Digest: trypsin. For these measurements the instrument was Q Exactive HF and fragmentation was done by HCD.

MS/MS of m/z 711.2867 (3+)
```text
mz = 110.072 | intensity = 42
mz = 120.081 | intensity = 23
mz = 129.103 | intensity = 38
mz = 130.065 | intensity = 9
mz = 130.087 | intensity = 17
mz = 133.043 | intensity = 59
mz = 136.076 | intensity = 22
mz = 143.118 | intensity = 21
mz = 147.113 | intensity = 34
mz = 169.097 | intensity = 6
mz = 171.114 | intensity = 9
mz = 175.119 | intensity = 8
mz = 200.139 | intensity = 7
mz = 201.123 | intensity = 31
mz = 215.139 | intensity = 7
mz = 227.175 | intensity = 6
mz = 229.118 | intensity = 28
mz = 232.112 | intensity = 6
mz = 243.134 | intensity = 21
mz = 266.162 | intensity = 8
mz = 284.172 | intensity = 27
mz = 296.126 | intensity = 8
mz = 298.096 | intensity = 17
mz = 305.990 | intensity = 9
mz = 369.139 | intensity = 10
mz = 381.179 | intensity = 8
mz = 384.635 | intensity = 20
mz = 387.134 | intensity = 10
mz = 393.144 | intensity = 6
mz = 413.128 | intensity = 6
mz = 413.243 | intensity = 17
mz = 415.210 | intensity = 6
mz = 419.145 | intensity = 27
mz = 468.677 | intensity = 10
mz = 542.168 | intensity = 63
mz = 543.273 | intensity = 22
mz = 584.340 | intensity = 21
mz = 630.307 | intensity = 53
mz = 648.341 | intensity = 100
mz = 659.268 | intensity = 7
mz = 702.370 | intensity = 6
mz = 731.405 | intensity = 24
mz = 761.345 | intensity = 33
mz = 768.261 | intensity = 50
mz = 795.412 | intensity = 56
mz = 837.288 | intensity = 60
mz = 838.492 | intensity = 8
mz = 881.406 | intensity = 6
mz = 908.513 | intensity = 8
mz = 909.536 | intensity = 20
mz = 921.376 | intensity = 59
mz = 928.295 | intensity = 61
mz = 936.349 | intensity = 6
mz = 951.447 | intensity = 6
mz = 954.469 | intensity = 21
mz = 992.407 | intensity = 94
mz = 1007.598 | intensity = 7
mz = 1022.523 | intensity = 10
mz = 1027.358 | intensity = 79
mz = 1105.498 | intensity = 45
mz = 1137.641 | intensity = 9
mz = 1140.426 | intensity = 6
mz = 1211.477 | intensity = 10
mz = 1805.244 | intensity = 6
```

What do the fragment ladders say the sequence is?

The precursor m/z of 711.2867 at charge 3+ translates to a neutral mass of 2130.838 Da.

Reading from the C-terminal end, the y series starts at water plus a proton (19.018):
y1 147.113: +128.095 = K
y2 284.172: +137.059 = H
y3 415.210: +131.038 = M
y ion 543.273: +128.063 = a gap that may be Q, or A + G (this step gives no order)
y ion 630.307: +87.034 = S
y ion 761.345: +131.038 = M
y ion 921.376: +160.031 = C(+57.02)
y ion 992.407: +71.031 = A
y ion 1105.498: +113.091 = L/I
Mass difference, last y ion to MH+: 1026.35 = an unresolved gap

b ladder as read from the N-terminus, with a proton (1.007) as the base:
b2 298.096: +297.089 = a gap that may be C(+57.02) + H (this step gives no order)
b3 413.128: +115.032 = D
b4 542.168: +129.040 = E
b6 768.261: +226.093 = a gap that may be E + P (this step gives no order)
b7 928.295: +160.034 = C(+57.02)
b8 1027.358: +99.063 = V
b9 1140.426: +113.068 = L/I
b10 1211.477: +71.051 = A

Combined: [297.089]DE[226.093]C(+57.02)VLAC(+57.02)MS[128.063]MHK. These steps give only the mass of each gap. L is written for L/I.

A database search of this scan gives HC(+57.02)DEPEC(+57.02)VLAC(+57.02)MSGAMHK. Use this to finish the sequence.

- HC(+57.02): calculated 297.090, observed 297.089
- PE: calculated 226.095, observed 226.093
- GA: calculated 128.059, observed 128.063
The whole peptide comes to 2130.841 Da, against 2130.838 measured.

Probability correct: 99%
Fragment ions:
ion	m/z
y1	147.113
y2	284.172
y3	415.210
y5	543.273
y6	630.307
y7	761.345
y7++	381.179
y8	921.376
y9	992.407
y10	1105.498
b2	298.096
b3	413.128
b4	542.168
b6	768.261
b6++	384.635
b7	928.295
b8	1027.358
b9	1140.426
b10	1211.477
y1-H2O	129.103
y1-NH3	130.087
y2-H2O	266.162
int PEC(+57.02)	387.134
imm H	110.072
imm C(cam)	133.043